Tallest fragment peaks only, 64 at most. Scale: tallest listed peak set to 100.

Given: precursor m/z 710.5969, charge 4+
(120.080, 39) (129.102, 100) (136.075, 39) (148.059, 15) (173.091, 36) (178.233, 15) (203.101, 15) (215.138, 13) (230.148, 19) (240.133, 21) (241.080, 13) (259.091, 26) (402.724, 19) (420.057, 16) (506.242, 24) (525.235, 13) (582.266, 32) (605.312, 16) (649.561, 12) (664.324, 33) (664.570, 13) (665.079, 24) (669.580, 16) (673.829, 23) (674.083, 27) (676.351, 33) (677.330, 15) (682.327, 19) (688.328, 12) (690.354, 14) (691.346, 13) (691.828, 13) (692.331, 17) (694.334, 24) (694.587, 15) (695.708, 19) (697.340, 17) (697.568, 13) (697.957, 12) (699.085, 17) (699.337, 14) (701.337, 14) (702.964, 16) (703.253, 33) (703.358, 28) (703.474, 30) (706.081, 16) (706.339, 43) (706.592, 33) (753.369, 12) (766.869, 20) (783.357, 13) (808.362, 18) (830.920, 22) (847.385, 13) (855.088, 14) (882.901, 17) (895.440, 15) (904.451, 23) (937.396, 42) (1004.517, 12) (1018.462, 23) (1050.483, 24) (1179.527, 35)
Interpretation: FYRDPEEIEKEEQAAAEKAVTKEE
Est. probability: 0.99
Chemical formula: C123H191N31O46
Mass error: +0.9 ppm
Intensity explained: 50%
Backbone bonds with an ion: 18 of 23
Peak annotations:
mz,ion
120.080,Imm-F
136.075,Imm-Y
148.059,y1
203.101,y3^2
230.148,int TK
259.091,y2-H2O
402.724,y7^2
506.242,y4
582.266,b4
605.312,y5
673.829,y23^4
674.083,y23^4 isotope
676.351,y6
706.081,p-H2O^4
706.339,p-NH3^4
706.592,p-NH3^4 isotope
753.369,y20^3
766.869,y14^2
783.357,b12^2
808.362,b6
830.920,y15^2
847.385,b13^2
855.088,b22^3
882.901,b14^2
895.440,y16^2
937.396,b7
1004.517,y9
1018.462,b17^2
1050.483,b8
1179.527,b9

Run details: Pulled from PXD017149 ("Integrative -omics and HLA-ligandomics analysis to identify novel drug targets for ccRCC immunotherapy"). The biological source of the sample is Homo sapiens. Recorded for this sample: material: tumor tissue; clinical group: clear cell renal cell carcinoma; extract: HLA class II peptides (Tü39 and L243 immunoprecipitation). The spectra come from peptides that were not subjected to protease digestion. Acquired on LTQ Orbitrap with HCD.